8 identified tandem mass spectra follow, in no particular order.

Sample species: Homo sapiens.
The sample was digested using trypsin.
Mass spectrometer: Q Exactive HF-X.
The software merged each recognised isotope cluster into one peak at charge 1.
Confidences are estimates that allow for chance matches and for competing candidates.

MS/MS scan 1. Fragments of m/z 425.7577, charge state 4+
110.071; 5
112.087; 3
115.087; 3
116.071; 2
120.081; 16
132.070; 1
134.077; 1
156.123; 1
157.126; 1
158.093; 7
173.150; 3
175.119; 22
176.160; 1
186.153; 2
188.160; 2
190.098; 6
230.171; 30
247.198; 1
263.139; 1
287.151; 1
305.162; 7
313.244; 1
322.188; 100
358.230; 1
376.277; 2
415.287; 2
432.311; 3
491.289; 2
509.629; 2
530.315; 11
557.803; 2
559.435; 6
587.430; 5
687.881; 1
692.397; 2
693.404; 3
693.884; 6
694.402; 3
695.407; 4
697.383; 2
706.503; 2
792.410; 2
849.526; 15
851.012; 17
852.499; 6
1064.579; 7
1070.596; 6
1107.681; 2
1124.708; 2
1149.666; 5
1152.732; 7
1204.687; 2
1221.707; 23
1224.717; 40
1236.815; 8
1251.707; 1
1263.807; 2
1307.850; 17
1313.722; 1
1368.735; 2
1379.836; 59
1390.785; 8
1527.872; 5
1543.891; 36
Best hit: (+229.16)-K(+229.16)FDGK(+229.16)DFR, probability 0.99
Molecular formula: C70[13C]12H129N16[15N]3O19
Peak annotations:
110.071; 5 ?
112.087; 3 imm. R-NH3
115.087; 3 ?
116.071; 2 ?
120.081; 16 imm. F
132.070; 1 ?
134.077; 1 ?
156.123; 1 ?
157.126; 1 ?
158.093; 7 y1-NH3
173.150; 3 ?
175.119; 22 y1
176.160; 1 ?
186.153; 2 ?
188.160; 2 ?
190.098; 6 ?
230.171; 30 cleaved tag
247.198; 1 ?
263.139; 1 ?
287.151; 1 ?
305.162; 7 y2-NH3
313.244; 1 ?
322.188; 100 y2
358.230; 1 ?
376.277; 2 ?
415.287; 2 ?
432.311; 3 ?
491.289; 2 ?
509.629; 2 ?
530.315; 11 internal DGK(+229.16)
557.803; 2 ?
559.435; 6 a1
587.430; 5 b1
687.881; 1 ?
692.397; 2 ?
693.404; 3 ?
693.884; 6 ?
694.402; 3 ?
695.407; 4 ?
697.383; 2 ?
706.503; 2 a2
792.410; 2 ?
849.526; 15 b3
851.012; 17 ?
852.499; 6 ?
1064.579; 7 ?
1070.596; 6 ?
1107.681; 2 ?
1124.708; 2 ?
1149.666; 5 ?
1152.732; 7 ?
1204.687; 2 ?
1221.707; 23 ?
1224.717; 40 ?
1236.815; 8 ?
1251.707; 1 ?
1263.807; 2 b5
1307.850; 17 ?
1313.722; 1 ?
1368.735; 2 ?
1379.836; 59 ?
1390.785; 8 ?
1527.872; 5 ?
1543.891; 36 ?

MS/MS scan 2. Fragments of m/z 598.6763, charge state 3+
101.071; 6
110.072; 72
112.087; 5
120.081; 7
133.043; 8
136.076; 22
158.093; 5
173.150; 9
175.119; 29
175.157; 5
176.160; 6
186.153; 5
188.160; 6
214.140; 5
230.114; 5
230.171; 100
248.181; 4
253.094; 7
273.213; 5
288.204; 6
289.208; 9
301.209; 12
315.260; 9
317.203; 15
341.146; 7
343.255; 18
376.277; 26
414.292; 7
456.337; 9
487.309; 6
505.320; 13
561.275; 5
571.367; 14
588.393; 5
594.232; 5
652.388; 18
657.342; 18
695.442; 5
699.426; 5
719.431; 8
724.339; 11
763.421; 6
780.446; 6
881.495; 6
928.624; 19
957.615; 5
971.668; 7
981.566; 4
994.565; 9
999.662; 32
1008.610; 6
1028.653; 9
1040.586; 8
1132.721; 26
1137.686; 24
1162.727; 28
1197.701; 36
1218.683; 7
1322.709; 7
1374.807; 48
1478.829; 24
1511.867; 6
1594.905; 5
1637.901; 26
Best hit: (+229.16)-SPGADLSLEK(+229.16)YR, probability 0.90
Molecular formula: C74[13C]8H134N18[15N]2O24
Peak annotations:
101.071; 6 ?
110.072; 72 ?
112.087; 5 imm. R-NH3
120.081; 7 ?
133.043; 8 ?
136.076; 22 imm. Y
158.093; 5 y1-NH3
173.150; 9 ?
175.119; 29 y1
175.157; 5 ?
176.160; 6 ?
186.153; 5 ?
188.160; 6 ?
214.140; 5 ?
230.114; 5 ?
230.171; 100 cleaved tag
248.181; 4 ?
253.094; 7 ?
273.213; 5 ?
288.204; 6 ?
289.208; 9 a1
301.209; 12 ?
315.260; 9 ?
317.203; 15 b1
341.146; 7 ?
343.255; 18 ?
376.277; 26 ?
414.292; 7 ?
456.337; 9 ?
487.309; 6 ?
505.320; 13 ?
561.275; 5 ?
571.367; 14 ?
588.393; 5 ?
594.232; 5 ?
652.388; 18 ?
657.342; 18 b5
695.442; 5 y3
699.426; 5 ?
719.431; 8 ?
724.339; 11 ?
763.421; 6 ?
780.446; 6 ?
881.495; 6 ?
928.624; 19 ?
957.615; 5 ?
971.668; 7 ?
981.566; 4 ?
994.565; 9 ?
999.662; 32 ?
1008.610; 6 ?
1028.653; 9 ?
1040.586; 8 ?
1132.721; 26 ?
1137.686; 24 y7
1162.727; 28 ?
1197.701; 36 ?
1218.683; 7 ?
1322.709; 7 ?
1374.807; 48 ?
1478.829; 24 ?
1511.867; 6 ?
1594.905; 5 ?
1637.901; 26 ?

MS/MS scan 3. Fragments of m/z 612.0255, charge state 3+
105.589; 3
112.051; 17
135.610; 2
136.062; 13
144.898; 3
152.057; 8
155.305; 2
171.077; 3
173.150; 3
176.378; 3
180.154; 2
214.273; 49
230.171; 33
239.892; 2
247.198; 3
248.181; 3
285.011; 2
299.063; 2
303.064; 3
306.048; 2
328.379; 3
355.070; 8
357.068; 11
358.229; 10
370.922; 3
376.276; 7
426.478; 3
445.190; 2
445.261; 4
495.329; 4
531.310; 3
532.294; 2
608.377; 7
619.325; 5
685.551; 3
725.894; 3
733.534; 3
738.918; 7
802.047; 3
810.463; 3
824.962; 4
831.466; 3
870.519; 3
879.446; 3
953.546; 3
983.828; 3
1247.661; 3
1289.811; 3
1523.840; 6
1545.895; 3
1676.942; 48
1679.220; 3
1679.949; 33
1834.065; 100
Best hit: (+229.16)-QSSSPEQQK(+229.16)K(+229.16), probability 0.90
Molecular formula: C70[13C]12H139N18[15N]3O25
Peak annotations:
105.589; 3 ?
112.051; 17 ?
135.610; 2 ?
136.062; 13 ?
144.898; 3 ?
152.057; 8 ?
155.305; 2 ?
171.077; 3 ?
173.150; 3 ?
176.378; 3 ?
180.154; 2 ?
214.273; 49 ?
230.171; 33 cleaved tag
239.892; 2 ?
247.198; 3 ?
248.181; 3 ?
285.011; 2 ?
299.063; 2 ?
303.064; 3 ?
306.048; 2 ?
328.379; 3 ?
355.070; 8 ?
357.068; 11 ?
358.229; 10 b1
370.922; 3 ?
376.276; 7 y1
426.478; 3 ?
445.190; 2 ?
445.261; 4 b2
495.329; 4 y4^2
531.310; 3 ?
532.294; 2 b3
608.377; 7 y6^2
619.325; 5 b4
685.551; 3 ?
725.894; 3 ?
733.534; 3 y2
738.918; 7 y9^2
802.047; 3 ?
810.463; 3 ?
824.962; 4 ?
831.466; 3 ?
870.519; 3 ?
879.446; 3 ?
953.546; 3 ?
983.828; 3 ?
1247.661; 3 ?
1289.811; 3 ?
1523.840; 6 ?
1545.895; 3 ?
1676.942; 48 ?
1679.220; 3 ?
1679.949; 33 ?
1834.065; 100 parent

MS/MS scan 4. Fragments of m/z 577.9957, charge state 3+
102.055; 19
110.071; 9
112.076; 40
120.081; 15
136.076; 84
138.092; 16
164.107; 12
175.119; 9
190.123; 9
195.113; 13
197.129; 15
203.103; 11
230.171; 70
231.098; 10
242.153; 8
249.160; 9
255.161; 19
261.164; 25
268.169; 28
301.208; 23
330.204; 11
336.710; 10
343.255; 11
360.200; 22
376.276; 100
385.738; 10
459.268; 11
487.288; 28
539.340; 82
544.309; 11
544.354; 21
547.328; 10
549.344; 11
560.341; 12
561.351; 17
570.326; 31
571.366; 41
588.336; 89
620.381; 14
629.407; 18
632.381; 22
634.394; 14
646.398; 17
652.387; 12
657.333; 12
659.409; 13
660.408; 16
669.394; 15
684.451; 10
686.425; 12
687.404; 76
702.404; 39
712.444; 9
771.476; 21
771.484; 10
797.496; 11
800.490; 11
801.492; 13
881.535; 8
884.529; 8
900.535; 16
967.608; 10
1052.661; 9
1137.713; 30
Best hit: (+229.16)-AWTVLTEYYK(+229.16), probability 0.99
Molecular formula: C78[13C]8H128N14[15N]2O21
Peak annotations:
102.055; 19 imm. E
110.071; 9 ?
112.076; 40 ?
120.081; 15 ?
136.076; 84 imm. Y
138.092; 16 ?
164.107; 12 ?
175.119; 9 ?
190.123; 9 ?
195.113; 13 ?
197.129; 15 ?
203.103; 11 internal TE-CO
230.171; 70 cleaved tag
231.098; 10 internal TE
242.153; 8 ?
249.160; 9 ?
255.161; 19 ?
261.164; 25 ?
268.169; 28 ?
301.208; 23 b1
330.204; 11 ?
336.710; 10 ?
343.255; 11 ?
360.200; 22 ?
376.276; 100 y1
385.738; 10 ?
459.268; 11 ?
487.288; 28 b2
539.340; 82 y2
544.309; 11 ?
544.354; 21 ?
547.328; 10 ?
549.344; 11 ?
560.341; 12 a3
561.351; 17 ?
570.326; 31 b3-H2O
571.366; 41 ?
588.336; 89 b3
620.381; 14 ?
629.407; 18 ?
632.381; 22 ?
634.394; 14 ?
646.398; 17 ?
652.387; 12 ?
657.333; 12 ?
659.409; 13 a4
660.408; 16 ?
669.394; 15 b4-H2O
684.451; 10 ?
686.425; 12 ?
687.404; 76 b4
702.404; 39 y3
712.444; 9 ?
771.476; 21 ?
771.484; 10 ?
797.496; 11 ?
800.490; 11 b5
801.492; 13 ?
881.535; 8 ?
884.529; 8 ?
900.535; 16 ?
967.608; 10 ?
1052.661; 9 ?
1137.713; 30 ?

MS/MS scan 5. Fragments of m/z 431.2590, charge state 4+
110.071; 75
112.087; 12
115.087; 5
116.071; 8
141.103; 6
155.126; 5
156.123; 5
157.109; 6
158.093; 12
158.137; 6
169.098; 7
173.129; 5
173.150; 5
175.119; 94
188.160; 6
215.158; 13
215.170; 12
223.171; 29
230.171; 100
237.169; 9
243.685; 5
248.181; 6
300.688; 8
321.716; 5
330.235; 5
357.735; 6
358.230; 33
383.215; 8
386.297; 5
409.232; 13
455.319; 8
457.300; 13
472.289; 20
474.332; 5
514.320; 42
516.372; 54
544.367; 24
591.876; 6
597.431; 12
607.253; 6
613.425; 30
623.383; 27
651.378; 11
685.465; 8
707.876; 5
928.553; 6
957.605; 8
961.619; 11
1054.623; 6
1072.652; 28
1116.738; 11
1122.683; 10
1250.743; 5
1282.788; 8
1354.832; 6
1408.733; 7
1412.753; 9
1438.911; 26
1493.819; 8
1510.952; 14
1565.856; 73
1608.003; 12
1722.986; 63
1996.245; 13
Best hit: (+229.16)-QVGHNK(+229.16)QPSIR, probability 0.99
Molecular formula: C69[13C]8H130N22[15N]2O20
Peak annotations:
110.071; 75 imm. H
112.087; 12 imm. R-NH3
115.087; 5 ?
116.071; 8 ?
141.103; 6 ?
155.126; 5 ?
156.123; 5 ?
157.109; 6 y1-H2O
158.093; 12 y1-NH3
158.137; 6 ?
169.098; 7 ?
173.129; 5 ?
173.150; 5 ?
175.119; 94 y1
188.160; 6 ?
215.158; 13 ?
215.170; 12 ?
223.171; 29 ?
230.171; 100 cleaved tag
237.169; 9 ?
243.685; 5 ?
248.181; 6 ?
300.688; 8 ?
321.716; 5 ?
330.235; 5 a1
357.735; 6 ?
358.230; 33 b1
383.215; 8 b5^2
386.297; 5 ?
409.232; 13 ?
455.319; 8 ?
457.300; 13 b2
472.289; 20 y4
474.332; 5 ?
514.320; 42 b3
516.372; 54 ?
544.367; 24 ?
591.876; 6 ?
597.431; 12 ?
607.253; 6 ?
613.425; 30 ?
623.383; 27 a4
651.378; 11 b4
685.465; 8 ?
707.876; 5 ?
928.553; 6 ?
957.605; 8 y6
961.619; 11 ?
1054.623; 6 y7-NH3
1072.652; 28 ?
1116.738; 11 ?
1122.683; 10 b6
1250.743; 5 b7
1282.788; 8 ?
1354.832; 6 ?
1408.733; 7 ?
1412.753; 9 ?
1438.911; 26 ?
1493.819; 8 ?
1510.952; 14 ?
1565.856; 73 ?
1608.003; 12 ?
1722.986; 63 ?
1996.245; 13 ?

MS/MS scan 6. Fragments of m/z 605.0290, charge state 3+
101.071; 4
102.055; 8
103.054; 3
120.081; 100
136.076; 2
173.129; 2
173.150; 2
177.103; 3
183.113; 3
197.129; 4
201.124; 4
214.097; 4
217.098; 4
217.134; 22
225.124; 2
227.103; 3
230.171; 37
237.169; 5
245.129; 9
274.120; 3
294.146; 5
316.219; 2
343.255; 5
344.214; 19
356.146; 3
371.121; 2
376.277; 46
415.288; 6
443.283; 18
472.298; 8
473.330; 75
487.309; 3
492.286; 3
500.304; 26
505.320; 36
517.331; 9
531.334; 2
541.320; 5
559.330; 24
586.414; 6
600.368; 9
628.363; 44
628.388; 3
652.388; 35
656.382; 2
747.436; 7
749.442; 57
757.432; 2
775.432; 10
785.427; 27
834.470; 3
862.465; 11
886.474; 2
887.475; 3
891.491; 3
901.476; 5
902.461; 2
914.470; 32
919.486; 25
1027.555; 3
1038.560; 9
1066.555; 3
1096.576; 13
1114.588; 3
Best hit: (+229.16)-IESPEEISLLPK(+229.16), probability 0.99
Molecular formula: C77[13C]8H143N15[15N]2O25
Peak annotations:
101.071; 4 ?
102.055; 8 imm. E
103.054; 3 ?
120.081; 100 ?
136.076; 2 ?
173.129; 2 ?
173.150; 2 ?
177.103; 3 ?
183.113; 3 ?
197.129; 4 ?
201.124; 4 ?
214.097; 4 ?
217.098; 4 ?
217.134; 22 ?
225.124; 2 ?
227.103; 3 ?
230.171; 37 cleaved tag
237.169; 5 y2^2
245.129; 9 ?
274.120; 3 ?
294.146; 5 ?
316.219; 2 ?
343.255; 5 b1
344.214; 19 ?
356.146; 3 internal PEE
371.121; 2 ?
376.277; 46 y1
415.288; 6 ?
443.283; 18 ?
472.298; 8 b2
473.330; 75 y2
487.309; 3 ?
492.286; 3 ?
500.304; 26 ?
505.320; 36 ?
517.331; 9 ?
531.334; 2 a3
541.320; 5 b3-H2O
559.330; 24 b3
586.414; 6 y3
600.368; 9 ?
628.363; 44 ?
628.388; 3 a4
652.388; 35 ?
656.382; 2 b4
747.436; 7 ?
749.442; 57 ?
757.432; 2 a5
775.432; 10 ?
785.427; 27 b5
834.470; 3 ?
862.465; 11 ?
886.474; 2 a6
887.475; 3 ?
891.491; 3 ?
901.476; 5 ?
902.461; 2 ?
914.470; 32 b6
919.486; 25 ?
1027.555; 3 b7
1038.560; 9 ?
1066.555; 3 ?
1096.576; 13 b8-H2O
1114.588; 3 b8

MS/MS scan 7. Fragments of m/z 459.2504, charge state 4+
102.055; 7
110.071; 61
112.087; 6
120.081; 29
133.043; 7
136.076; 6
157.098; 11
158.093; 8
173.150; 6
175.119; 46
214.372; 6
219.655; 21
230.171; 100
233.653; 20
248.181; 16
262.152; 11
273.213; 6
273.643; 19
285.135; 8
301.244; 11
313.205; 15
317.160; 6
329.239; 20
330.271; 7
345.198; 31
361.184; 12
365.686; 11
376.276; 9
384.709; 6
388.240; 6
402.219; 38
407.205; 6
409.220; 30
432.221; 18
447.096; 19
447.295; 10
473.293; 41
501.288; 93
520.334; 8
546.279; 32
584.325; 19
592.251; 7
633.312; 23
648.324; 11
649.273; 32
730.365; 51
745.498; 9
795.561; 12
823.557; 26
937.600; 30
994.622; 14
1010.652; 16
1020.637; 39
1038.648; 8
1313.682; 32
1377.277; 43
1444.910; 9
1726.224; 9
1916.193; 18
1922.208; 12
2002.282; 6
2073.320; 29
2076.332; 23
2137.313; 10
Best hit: (+229.16)-VHK(+229.16)NTFGC(+57.02)AGER, probability 0.99
Molecular formula: C73[13C]8H130N22[15N]2O22S
Peak annotations:
102.055; 7 imm. E
110.071; 61 imm. H
112.087; 6 imm. R-NH3
120.081; 29 imm. F
133.043; 7 imm. C(cam)
136.076; 6 ?
157.098; 11 ?
158.093; 8 y1-NH3
173.150; 6 ?
175.119; 46 y1
214.372; 6 ?
219.655; 21 ?
230.171; 100 cleaved tag
233.653; 20 b2^2
248.181; 16 ?
262.152; 11 ?
273.213; 6 ?
273.643; 19 ?
285.135; 8 ?
301.244; 11 a1
313.205; 15 b4^3
317.160; 6 ?
329.239; 20 b1
330.271; 7 ?
345.198; 31 ?
361.184; 12 y3
365.686; 11 ?
376.276; 9 ?
384.709; 6 ?
388.240; 6 ?
402.219; 38 ?
407.205; 6 ?
409.220; 30 ?
432.221; 18 y4
447.096; 19 ?
447.295; 10 ?
473.293; 41 ?
501.288; 93 ?
520.334; 8 ?
546.279; 32 ?
584.325; 19 ?
592.251; 7 y5
633.312; 23 ?
648.324; 11 ?
649.273; 32 y6
730.365; 51 ?
745.498; 9 ?
795.561; 12 a3
823.557; 26 b3
937.600; 30 b4
994.622; 14 ?
1010.652; 16 a5
1020.637; 39 b5-H2O
1038.648; 8 b5
1313.682; 32 ?
1377.277; 43 ?
1444.910; 9 ?
1726.224; 9 ?
1916.193; 18 ?
1922.208; 12 ?
2002.282; 6 ?
2073.320; 29 ?
2076.332; 23 ?
2137.313; 10 ?

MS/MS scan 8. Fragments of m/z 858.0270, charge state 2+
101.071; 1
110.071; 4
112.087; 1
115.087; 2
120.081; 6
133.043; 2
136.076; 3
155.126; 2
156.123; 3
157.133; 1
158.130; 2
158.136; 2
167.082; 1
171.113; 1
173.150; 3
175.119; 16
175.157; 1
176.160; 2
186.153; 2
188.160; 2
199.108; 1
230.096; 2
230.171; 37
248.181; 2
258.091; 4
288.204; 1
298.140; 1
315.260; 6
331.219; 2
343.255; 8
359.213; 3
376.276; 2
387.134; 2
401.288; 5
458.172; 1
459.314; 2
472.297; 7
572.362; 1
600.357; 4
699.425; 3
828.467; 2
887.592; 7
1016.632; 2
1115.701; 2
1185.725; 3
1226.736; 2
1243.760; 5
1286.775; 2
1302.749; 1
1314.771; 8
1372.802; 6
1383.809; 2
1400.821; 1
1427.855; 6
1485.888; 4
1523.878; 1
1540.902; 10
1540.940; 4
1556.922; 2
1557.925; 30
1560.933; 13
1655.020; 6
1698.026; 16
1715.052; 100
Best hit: (+229.16)-LEQVEK(+229.16)ELLR, probability 0.99
Molecular formula: C71[13C]8H137N17[15N]2O22
Peak annotations:
101.071; 1 imm. Q
110.071; 4 ?
112.087; 1 imm. R-NH3
115.087; 2 ?
120.081; 6 ?
133.043; 2 ?
136.076; 3 ?
155.126; 2 ?
156.123; 3 ?
157.133; 1 ?
158.130; 2 ?
158.136; 2 ?
167.082; 1 ?
171.113; 1 ?
173.150; 3 ?
175.119; 16 y1
175.157; 1 ?
176.160; 2 ?
186.153; 2 ?
188.160; 2 ?
199.108; 1 ?
230.096; 2 ?
230.171; 37 cleaved tag
248.181; 2 ?
258.091; 4 ?
288.204; 1 y2
298.140; 1 ?
315.260; 6 a1
331.219; 2 ?
343.255; 8 b1
359.213; 3 ?
376.276; 2 ?
387.134; 2 ?
401.288; 5 y3
458.172; 1 ?
459.314; 2 ?
472.297; 7 b2
572.362; 1 a3
600.357; 4 b3
699.425; 3 b4
828.467; 2 b5
887.592; 7 y5
1016.632; 2 y6
1115.701; 2 y7
1185.725; 3 b6
1226.736; 2 y8-NH3
1243.760; 5 y8
1286.775; 2 a7
1302.749; 1 ?
1314.771; 8 b7
1372.802; 6 y9
1383.809; 2 ?
1400.821; 1 ?
1427.855; 6 b8
1485.888; 4 ?
1523.878; 1 ?
1540.902; 10 ?
1540.940; 4 b9
1556.922; 2 ?
1557.925; 30 ?
1560.933; 13 ?
1655.020; 6 ?
1698.026; 16 ?
1715.052; 100 parent